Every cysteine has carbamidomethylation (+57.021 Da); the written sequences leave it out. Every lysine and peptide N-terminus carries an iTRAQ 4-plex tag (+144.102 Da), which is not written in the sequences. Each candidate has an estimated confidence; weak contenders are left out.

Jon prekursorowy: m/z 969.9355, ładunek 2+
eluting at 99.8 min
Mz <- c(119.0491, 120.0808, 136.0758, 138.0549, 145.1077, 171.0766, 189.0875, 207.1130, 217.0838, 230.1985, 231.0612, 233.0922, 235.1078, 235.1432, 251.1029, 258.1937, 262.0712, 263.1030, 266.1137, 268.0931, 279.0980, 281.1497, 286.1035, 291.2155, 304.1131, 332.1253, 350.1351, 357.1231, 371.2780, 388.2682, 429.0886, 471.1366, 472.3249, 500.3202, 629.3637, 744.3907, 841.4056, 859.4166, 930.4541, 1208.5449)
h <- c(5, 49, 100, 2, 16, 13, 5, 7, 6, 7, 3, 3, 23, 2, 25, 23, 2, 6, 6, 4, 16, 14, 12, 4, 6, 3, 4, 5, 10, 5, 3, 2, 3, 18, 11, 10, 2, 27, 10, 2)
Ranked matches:
- IIEEDDAYDFSTDYV (prob. 99%)
Chemical formula: C84[13C]3H123N16[15N]O33
Mass error: +1.3 ppm
Matched intensity: 90%
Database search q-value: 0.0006
Protein match: Guanine nucleotide-binding protein-like 3 (GNL3, Q9BVP2)
Position in protein: 535-549
Species: Homo sapiens
Observed mass: 1937.856 Da
Order taken from the database: Y8-D9, F10-D13, Y14-V15
Assigned peaks: 136.0758 = Y immonium; 120.0808 = F immonium; 859.4166 = b6; 251.1029 = internal YD-CO; 258.1937 = b1; 235.1078 = internal AY; 500.3202 = b3; 279.0980 = internal YD; 145.1077 = whole tag; 281.1497 = y2; 171.0766 = internal ST-H2O; 286.1035 = internal STD-H2O; 629.3637 = b4; 930.4541 = b7; 744.3907 = b5; 371.2780 = b2; 230.1985 = a1; 207.1130 = internal AY-CO; 304.1131 = internal STD; 263.1030 = internal DF; 217.0838 = internal TD; 189.0875 = internal ST; 350.1351 = internal DAY; 231.0612 = internal DD; 472.3249 = a3; 841.4056 = b6-H2O; 1208.5449 = b9

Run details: The sample was prepared from Homo sapiens. Conditions of this sample: strain: HCT116; material: cells; health: colorectal cancer; itraq mix: metastatic clone (116, 117) vs non-metastatic parent clone (114, 115). Cleavage enzyme: trypsin. The spectra were recorded on LTQ Orbitrap Velos.